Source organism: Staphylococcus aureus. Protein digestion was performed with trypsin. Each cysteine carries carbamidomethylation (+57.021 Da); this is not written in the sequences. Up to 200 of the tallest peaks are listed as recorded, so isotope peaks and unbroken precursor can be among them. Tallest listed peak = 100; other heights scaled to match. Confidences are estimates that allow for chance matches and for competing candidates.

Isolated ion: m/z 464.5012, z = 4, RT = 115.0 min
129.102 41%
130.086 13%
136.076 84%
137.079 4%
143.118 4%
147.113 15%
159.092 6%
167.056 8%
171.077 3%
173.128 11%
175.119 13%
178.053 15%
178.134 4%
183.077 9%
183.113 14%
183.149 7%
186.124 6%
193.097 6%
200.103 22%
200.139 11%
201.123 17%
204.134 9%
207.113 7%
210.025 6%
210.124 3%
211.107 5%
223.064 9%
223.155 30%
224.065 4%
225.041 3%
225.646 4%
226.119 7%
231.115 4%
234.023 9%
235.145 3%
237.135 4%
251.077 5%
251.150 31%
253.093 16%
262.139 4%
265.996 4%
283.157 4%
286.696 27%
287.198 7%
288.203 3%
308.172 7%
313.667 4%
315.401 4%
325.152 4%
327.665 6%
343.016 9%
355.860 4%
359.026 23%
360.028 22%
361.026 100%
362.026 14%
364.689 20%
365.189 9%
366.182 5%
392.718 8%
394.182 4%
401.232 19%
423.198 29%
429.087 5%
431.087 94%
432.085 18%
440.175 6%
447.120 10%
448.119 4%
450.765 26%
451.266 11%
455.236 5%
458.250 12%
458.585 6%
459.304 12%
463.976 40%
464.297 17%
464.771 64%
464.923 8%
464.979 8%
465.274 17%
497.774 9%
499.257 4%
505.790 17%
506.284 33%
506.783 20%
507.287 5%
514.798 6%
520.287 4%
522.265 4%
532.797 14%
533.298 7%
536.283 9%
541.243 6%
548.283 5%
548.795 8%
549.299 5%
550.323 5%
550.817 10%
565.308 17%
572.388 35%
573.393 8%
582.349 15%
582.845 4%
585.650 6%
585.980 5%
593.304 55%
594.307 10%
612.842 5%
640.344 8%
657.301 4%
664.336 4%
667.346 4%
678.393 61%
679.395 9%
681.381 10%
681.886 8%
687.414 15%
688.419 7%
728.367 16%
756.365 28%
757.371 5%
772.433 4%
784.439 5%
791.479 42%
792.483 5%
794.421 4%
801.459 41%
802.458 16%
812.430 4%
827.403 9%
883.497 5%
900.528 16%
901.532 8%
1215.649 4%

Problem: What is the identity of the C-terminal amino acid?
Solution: K, lysine.

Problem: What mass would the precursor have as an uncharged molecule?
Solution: 1853.976 Da, the result of (m/z minus 1.00728) times 4.

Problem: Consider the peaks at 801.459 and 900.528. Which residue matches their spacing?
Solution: Between the peaks lies a gap of 99.069, matching valine (V), for which the residue mass is 99.068.

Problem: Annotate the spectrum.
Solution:
* 129.10 = y1-H2O
* 130.09 = y1-NH3
* 136.08 = imm Y
* 137.08 = imm Y iso1
* 143.12 = a2
* 147.11 = y1
* 186.12 = y2-H2O
* 204.13 = y2
* 286.70 = y5 2+
* 287.20 = y5 2+ iso1
* 308.17 = b3
* 392.72 = y7-NH3 2+
* 401.23 = y7 2+
* 423.20 = b4
* 450.77 = y8 2+
* 451.27 = y8 2+ iso1
* 459.30 = y4
* 505.79 = y9-H2O 2+
* 506.28 = y9-NH3 2+
* 506.78 = y9-NH3 2+ iso1
* 507.29 = y9-NH3 2+ iso2
* 514.80 = y9 2+
* 536.28 = b5
* 565.31 = a6
* 572.39 = y5
* 573.39 = y5 iso1
* 593.30 = b6
* 594.31 = b6 iso1
* 687.41 = y6
* 688.42 = y6 iso1
* 728.37 = a7
* 756.37 = b7
* 757.37 = b7 iso1
* 784.44 = y7-NH3
* 801.46 = y7
* 802.46 = y7 iso1
* 827.40 = b8
* 883.50 = y8-NH3
* 900.53 = y8
* 901.53 = y8 iso1

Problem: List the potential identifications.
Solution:
  AVHDLGYAQVNDIRVGK (0.99)

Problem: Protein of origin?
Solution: Phosphoribosylformylglycinamidine synthase subunit PurS (purS_2, A0A380E1U5), residues 25 to 41.

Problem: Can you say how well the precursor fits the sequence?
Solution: Theoretical m/z 464.5010; mass error +0.5 ppm.